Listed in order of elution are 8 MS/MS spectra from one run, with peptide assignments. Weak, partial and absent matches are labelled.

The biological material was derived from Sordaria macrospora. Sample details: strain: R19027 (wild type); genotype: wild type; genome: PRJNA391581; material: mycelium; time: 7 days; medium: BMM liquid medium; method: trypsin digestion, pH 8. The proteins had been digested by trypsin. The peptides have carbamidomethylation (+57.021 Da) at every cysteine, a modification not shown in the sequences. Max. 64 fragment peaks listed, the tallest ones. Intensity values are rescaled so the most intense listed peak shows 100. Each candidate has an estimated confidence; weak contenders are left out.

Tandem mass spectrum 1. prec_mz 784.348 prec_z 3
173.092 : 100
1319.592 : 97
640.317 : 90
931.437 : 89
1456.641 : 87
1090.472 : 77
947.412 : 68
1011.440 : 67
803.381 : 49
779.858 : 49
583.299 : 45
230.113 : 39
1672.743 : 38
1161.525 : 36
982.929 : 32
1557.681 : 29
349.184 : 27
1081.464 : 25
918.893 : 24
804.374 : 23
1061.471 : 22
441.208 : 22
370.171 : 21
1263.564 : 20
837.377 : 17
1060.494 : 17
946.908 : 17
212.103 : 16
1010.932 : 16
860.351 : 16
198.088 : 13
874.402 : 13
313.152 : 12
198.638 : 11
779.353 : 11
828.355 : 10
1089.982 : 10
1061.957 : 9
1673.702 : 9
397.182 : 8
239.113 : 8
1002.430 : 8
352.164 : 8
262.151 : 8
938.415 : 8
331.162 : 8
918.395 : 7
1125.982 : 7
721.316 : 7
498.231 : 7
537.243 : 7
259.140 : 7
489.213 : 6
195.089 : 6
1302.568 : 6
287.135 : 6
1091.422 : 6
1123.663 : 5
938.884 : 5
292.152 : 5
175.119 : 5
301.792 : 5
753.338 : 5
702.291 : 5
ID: TAGTGAGYN[Deamidated]THGTTEGAYGPHSSR
Match confidence: 95%
Mods: deamidation on N9
Theoretical neutral mass: 2350.0210 Da
From protein: Uncharacterized protein (SMACR_08340, A0A8S8ZIX7)
Measured neutral mass: 2350.022 Da
Marked peaks: b2 at 173.092; y1 at 175.119; internal HG at 195.089; b3-H2O at 212.103; b3 at 230.113; internal TH at 239.113; y2 at 262.151; internal AGTG at 287.135; y5++ at 292.152; b4-H2O at 313.152; b4 at 331.162; y3 at 349.184; b5-H2O at 370.171; internal THGT at 397.182; b6-H2O at 441.208; b7-H2O at 498.231; y5 at 583.299; y6 at 640.317; b15-NH3++ at 702.291; y15++ at 779.353; y7 at 803.381; y16-NH3++ at 828.355; y8 at 874.402; y17++ at 918.395; y9 at 931.437; y18-NH3++ at 938.415; y18++ at 946.908; y20-NH3++ at 1002.430; y20++ at 1010.932; y10 at 1060.494; y21++ at 1061.471; y22-NH3++ at 1081.464; y22++ at 1089.982; y11 at 1161.525; y13-NH3 at 1302.568; y13 at 1319.592; y14 at 1456.641; y15 at 1557.681; y16 at 1672.743

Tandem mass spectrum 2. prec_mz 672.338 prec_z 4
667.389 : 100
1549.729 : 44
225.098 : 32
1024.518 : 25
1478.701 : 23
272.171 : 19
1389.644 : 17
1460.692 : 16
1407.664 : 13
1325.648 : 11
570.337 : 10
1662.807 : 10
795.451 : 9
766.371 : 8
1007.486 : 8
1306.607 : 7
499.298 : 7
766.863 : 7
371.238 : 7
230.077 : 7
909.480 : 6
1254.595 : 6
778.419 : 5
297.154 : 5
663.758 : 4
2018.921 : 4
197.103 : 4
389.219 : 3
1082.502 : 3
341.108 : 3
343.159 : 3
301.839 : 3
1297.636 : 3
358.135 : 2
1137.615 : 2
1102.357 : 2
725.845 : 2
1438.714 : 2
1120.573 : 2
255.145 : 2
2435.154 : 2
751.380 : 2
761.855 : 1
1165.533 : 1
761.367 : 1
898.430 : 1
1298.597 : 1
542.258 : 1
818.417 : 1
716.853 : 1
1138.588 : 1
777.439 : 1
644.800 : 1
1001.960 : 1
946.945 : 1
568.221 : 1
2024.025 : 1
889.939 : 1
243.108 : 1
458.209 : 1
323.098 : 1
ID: HSPTATRPSANGETAALN[Deamidated]NQPAQVPR
Match confidence: 30%
Alternatives: HSPTATRPSANGETAALNN[Deamidated]QPAQVPR - 5%; something else - 65%
Measured neutral mass: 2685.323 Da
Marked peaks, assuming the first: a2 at 197.103; b2 at 225.098; internal N[Deamidated]N at 230.077; internal NQ at 243.108; y2-NH3 at 255.145; y2 at 272.171; internal QPA at 297.154; internal LN[Deamidated]N at 343.159; internal N[Deamidated]NQ at 358.135; y3 at 371.238; y4 at 499.298; y5 at 570.337; b13-H2O++ at 644.800; y6 at 667.389; b7 at 751.380; b16-H2O++ at 766.371; b16-NH3++ at 766.863; y7-NH3 at 778.419; y7 at 795.451; y8 at 909.480; b20-NH3++ at 1001.960; y9-NH3 at 1007.486; y9 at 1024.518; y10-NH3 at 1120.573; y10 at 1137.615; b13 at 1306.607; b14-H2O at 1389.644; b14 at 1407.664; b15-H2O at 1460.692; b15 at 1478.701; b16 at 1549.729; b17 at 1662.807

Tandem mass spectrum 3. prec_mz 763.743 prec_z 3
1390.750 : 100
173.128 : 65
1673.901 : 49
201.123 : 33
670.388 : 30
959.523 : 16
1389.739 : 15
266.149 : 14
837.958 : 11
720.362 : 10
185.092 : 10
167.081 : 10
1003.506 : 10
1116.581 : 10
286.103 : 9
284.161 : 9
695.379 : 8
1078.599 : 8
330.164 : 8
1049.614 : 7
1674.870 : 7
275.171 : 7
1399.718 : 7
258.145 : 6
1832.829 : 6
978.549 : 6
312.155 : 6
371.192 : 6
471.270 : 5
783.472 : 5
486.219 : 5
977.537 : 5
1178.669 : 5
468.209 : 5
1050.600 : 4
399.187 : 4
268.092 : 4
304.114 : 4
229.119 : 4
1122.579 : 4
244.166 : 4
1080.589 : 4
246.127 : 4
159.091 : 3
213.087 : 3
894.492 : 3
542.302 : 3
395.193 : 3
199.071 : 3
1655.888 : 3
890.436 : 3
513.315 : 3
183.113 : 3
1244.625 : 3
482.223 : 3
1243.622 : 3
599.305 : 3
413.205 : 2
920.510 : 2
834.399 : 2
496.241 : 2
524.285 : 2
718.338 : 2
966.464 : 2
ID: TVESSLPSVPDVTGHLPQAVQK
Match confidence: 90%
Mods: none
Theoretical neutral mass: 2288.2012 Da
From protein: Uncharacterized protein (SMACR_06292, A0A8S8ZWH9)
Measured neutral mass: 2288.207 Da
Marked peaks: a2 at 173.128; b2-H2O at 183.113; b2 at 201.123; y2-NH3 at 258.145; internal PSV-H2O at 266.149; y2 at 275.171; internal PSV at 284.161; internal ESS-H2O at 286.103; internal ESS at 304.114; b3-H2O at 312.155; b3 at 330.164; b4-H2O at 399.187; internal PDVT at 413.205; b5-H2O at 486.219; internal PSVPD at 496.241; internal PQAVQ at 524.285; b6-H2O at 599.305; y6 at 670.388; y13++ at 695.379; y7 at 783.472; y10 at 1078.599; y13 at 1389.739; y16-NH3 at 1655.888

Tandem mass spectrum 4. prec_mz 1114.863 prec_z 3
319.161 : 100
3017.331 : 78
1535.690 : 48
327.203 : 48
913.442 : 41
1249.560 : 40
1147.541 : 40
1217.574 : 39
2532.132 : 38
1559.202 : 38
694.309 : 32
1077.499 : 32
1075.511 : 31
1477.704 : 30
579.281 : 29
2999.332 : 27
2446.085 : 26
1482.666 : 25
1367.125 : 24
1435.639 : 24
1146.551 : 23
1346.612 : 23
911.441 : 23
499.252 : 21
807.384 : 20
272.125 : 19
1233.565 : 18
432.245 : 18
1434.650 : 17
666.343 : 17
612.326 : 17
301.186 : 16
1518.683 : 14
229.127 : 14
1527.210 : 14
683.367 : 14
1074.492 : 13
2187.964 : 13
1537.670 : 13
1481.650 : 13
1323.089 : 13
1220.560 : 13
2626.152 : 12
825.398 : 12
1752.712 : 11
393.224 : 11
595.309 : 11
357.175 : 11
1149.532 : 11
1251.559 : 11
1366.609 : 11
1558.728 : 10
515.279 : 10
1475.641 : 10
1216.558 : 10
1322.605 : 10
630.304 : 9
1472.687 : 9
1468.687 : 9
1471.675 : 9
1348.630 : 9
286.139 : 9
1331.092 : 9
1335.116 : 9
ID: NIVGDLAQSGSIGHNNMVTGQGEQQLDM[Oxidation]IN[Deamidated]GK
Match confidence: 85%
Alternatives: something else - 15%
Mods: oxidation on M28 and deamidation on N30
Theoretical neutral mass: 3341.5616 Da
From protein: Uncharacterized protein (SMACR_00508, A0A8S9A3A0)
Measured neutral mass: 3341.567 Da
Marked peaks: internal VGD at 272.125; internal GDL at 286.139; y3 at 319.161; b3 at 327.203; internal QLD at 357.175; y4 at 432.245; b5 at 499.252; y5-CH4SO at 515.279; y5 at 579.281; b6-NH3 at 595.309; b6 at 612.326; y6-CH4SO at 630.304; b7-NH3 at 666.343; b7 at 683.367; y6 at 694.309; y7 at 807.384; y11 at 1249.560; y13 at 1434.650; y28-NH3++ at 1471.675; y14-NH3 at 1518.683; y14 at 1535.690; y20 at 2187.964; y24 at 2532.132; y29-NH3 at 2999.332

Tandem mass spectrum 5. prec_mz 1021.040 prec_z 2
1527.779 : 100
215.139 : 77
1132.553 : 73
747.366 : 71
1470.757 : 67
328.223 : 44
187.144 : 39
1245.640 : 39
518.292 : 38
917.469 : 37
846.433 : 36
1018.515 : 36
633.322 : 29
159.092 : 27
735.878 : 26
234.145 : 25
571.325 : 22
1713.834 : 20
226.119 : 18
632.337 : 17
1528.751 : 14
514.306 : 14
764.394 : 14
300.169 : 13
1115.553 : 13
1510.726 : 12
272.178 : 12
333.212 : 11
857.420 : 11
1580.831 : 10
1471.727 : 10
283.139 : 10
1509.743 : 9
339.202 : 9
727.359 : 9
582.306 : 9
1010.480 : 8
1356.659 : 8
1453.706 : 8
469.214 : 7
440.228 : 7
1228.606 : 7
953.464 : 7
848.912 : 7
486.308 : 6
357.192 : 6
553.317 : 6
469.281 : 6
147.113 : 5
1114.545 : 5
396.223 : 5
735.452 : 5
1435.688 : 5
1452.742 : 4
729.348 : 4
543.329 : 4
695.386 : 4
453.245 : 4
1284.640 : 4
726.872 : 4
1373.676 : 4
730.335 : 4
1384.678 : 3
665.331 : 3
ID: TILWGPQLNTAVNN[Deamidated]GQVSK
Match confidence: 90%
Alternatives: TILWGPQLNTAVN[Deamidated]NGQVSK - 10%
Mods: deamidation on N14
Theoretical neutral mass: 2040.0640 Da
From protein: Beta-glucosidase cel3A (SMACR_05638, A0A8S8ZIP8)
Measured neutral mass: 2040.065 Da
Marked peaks, assuming the first: y1 at 147.113; immonium W at 159.092; a2 at 187.144; b2 at 215.139; internal PQ at 226.119; y2 at 234.145; internal LW-CO at 272.178; internal GPQ at 283.139; internal LW at 300.169; b3 at 328.223; y3 at 333.212; internal PQL at 339.202; internal LWG at 357.192; internal GPQL at 396.223; internal PQLN at 453.245; a4 at 486.308; b4 at 514.306; y5 at 518.292; a5 at 543.329; b5-H2O at 553.317; b5 at 571.325; y6 at 633.322; y14-H2O++ at 726.872; y14-NH3++ at 727.359; y7-H2O at 729.348; y7-NH3 at 730.335; y14++ at 735.878; y7 at 747.366; y15++ at 764.394; y8 at 846.433; y16-NH3++ at 848.912; y16++ at 857.420; y9 at 917.469; y10 at 1018.515; y11-H2O at 1114.545; y11 at 1132.553; y12-NH3 at 1228.606; y12 at 1245.640; y13-NH3 at 1356.659; y14-H2O at 1452.742; y14-NH3 at 1453.706; y14 at 1470.757; y15-H2O at 1509.743; y15-NH3 at 1510.726; y15 at 1527.779; b15 at 1580.831; y16 at 1713.834

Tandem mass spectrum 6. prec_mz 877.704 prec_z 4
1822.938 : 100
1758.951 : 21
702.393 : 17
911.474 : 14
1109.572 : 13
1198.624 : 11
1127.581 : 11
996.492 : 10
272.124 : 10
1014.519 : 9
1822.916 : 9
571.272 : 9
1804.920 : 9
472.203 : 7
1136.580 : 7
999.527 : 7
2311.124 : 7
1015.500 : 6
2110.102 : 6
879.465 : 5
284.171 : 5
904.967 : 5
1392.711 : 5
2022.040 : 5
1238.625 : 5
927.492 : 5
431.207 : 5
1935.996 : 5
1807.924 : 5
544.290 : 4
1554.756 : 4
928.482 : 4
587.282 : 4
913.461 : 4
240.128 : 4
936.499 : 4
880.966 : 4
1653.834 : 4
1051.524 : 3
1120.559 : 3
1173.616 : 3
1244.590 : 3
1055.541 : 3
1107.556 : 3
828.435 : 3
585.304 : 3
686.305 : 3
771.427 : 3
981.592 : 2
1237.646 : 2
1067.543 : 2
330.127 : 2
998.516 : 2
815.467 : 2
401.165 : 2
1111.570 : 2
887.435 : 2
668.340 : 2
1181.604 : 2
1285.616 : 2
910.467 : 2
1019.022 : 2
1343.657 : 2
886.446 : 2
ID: AAEEAVDKLSIAAESSIPAATMLTHLDNIIM[Oxidation]HK isolated at M+1
Match confidence: 98%
Mods: oxidation on M31
Theoretical neutral mass: 3505.7797 Da
From protein: Aspartate--tRNA ligase, cytoplasmic (SMACR_00193, A0A8S9A0Y6)
Measured neutral mass: 3506.787 Da (M+1 peak)
Marked peaks: b3 at 272.124; y2 at 284.171; internal AEE at 330.127; b4 at 401.165; y3 at 431.207; b5 at 472.203; y4 at 544.290; b6 at 571.272; internal PAATML at 585.304; b7 at 686.305; y6 at 771.427; y7 at 886.446; b9-NH3 at 910.467; y16++ at 911.474; b9 at 927.492; b10-H2O at 996.492; y8 at 999.527; b10 at 1014.519; b11-H2O at 1109.572; b11 at 1127.581; y9 at 1136.580; b12-NH3 at 1181.604; b12 at 1198.624; y10 at 1237.646; y23-NH3++ at 1238.625; b16-H2O at 1554.756; y14 at 1653.834; y16-NH3 at 1804.920; y18 at 2022.040

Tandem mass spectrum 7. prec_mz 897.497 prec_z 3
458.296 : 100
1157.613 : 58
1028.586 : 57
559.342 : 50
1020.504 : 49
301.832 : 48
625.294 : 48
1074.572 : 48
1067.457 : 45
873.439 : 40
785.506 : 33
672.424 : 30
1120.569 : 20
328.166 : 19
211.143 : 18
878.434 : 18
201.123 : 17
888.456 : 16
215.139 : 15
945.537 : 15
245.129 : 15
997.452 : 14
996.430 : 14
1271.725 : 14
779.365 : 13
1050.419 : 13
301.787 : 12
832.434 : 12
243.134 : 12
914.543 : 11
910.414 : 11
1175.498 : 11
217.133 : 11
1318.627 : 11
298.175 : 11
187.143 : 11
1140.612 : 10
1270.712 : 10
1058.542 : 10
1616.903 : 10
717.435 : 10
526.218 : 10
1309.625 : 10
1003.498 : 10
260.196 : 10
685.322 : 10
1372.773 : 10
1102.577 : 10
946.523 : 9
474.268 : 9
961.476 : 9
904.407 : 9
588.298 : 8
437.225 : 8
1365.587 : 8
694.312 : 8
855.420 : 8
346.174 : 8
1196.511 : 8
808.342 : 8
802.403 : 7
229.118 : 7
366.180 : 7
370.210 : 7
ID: VKNVYLDIEPFTIENELLTPTLK isolated at M+1
Match confidence: 99%
Mods: none
Theoretical neutral mass: 2688.4626 Da
From protein: AMP-dependent synthetase/ligase domain-containing protein (SMACR_02381, A0A8S8ZQL4)
Measured neutral mass: 2689.469 Da (M+1 peak)
Marked peaks: b2-NH3 at 211.143; y2 at 260.196; internal PFT-H2O at 328.166; internal PFT at 346.174; y4 at 458.296; y5 at 559.342; internal PFTIE at 588.298; y6 at 672.424; b6 at 717.435; y7 at 785.506; b7 at 832.434; b15++ at 888.456; y8 at 914.543; b8 at 945.537; y9 at 1028.586; b9 at 1074.572; y10-NH3 at 1140.612; y10 at 1157.613; y11 at 1270.712; y11 isotope at 1271.725

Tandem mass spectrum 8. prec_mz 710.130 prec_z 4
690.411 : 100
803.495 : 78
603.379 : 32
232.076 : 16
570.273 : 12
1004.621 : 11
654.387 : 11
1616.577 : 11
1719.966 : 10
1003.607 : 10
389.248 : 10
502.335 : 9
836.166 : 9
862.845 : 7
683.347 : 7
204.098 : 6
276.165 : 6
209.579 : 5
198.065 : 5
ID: ACGPAILAQGEFM[Oxidation]KETISILSTIITR isolated at M+1
Match confidence: 90%
Mods: oxidation on M13
Theoretical neutral mass: 2835.4874 Da
From protein: Importin N-terminal domain-containing protein (SMACR_03371, A0A8S8ZXC8)
Measured neutral mass: 2836.491 Da (M+1 peak)
Marked peaks: b2 at 232.076; y2 at 276.165; y3 at 389.248; y4 at 502.335; b6 at 570.273; y5 at 603.379; b7 at 683.347; y6 at 690.411; y7 at 803.495; y9 at 1003.607